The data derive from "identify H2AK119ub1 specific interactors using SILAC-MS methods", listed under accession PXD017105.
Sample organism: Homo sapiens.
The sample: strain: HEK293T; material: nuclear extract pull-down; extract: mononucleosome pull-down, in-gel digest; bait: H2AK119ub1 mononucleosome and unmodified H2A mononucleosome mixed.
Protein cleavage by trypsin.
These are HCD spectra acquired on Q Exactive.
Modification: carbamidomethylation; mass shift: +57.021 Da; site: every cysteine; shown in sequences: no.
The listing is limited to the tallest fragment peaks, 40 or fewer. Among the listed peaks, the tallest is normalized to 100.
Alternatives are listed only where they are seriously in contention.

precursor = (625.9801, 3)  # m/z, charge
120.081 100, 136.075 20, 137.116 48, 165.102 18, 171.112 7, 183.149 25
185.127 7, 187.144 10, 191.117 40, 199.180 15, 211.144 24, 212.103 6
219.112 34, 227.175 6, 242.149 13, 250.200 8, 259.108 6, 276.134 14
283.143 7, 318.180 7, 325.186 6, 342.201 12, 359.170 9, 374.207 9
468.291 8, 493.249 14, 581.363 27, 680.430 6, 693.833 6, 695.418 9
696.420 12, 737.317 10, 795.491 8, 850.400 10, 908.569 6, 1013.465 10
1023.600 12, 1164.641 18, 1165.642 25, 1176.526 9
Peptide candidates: {"FQTIPLYYIEDHNGR(+10.01)": 0.99}
Chemical formula: C80[13C]6H124N18[15N]4O25
Calculated monoisotopic mass: 1874.9191 Da
Intensity explained: 37%
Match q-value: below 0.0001
Organism: Homo sapiens
Precursor neutral mass: 1874.918 Da
Residues whose order the peaks leave open: F1-Q2, T3-I4, P5-L6, E10-D11, H12-N13
Annotation: immonium F at 120.081; immonium Y at 136.075; y4 at 493.249; b2 at 276.134; y2 at 242.149; y8 at 1013.465; y7 at 850.400; y6 at 737.317; b3-H2O at 359.170; y9 at 1176.526; int PLY at 374.207; y1 at 185.127; y11²⁺ at 693.833; b2-NH3 at 259.108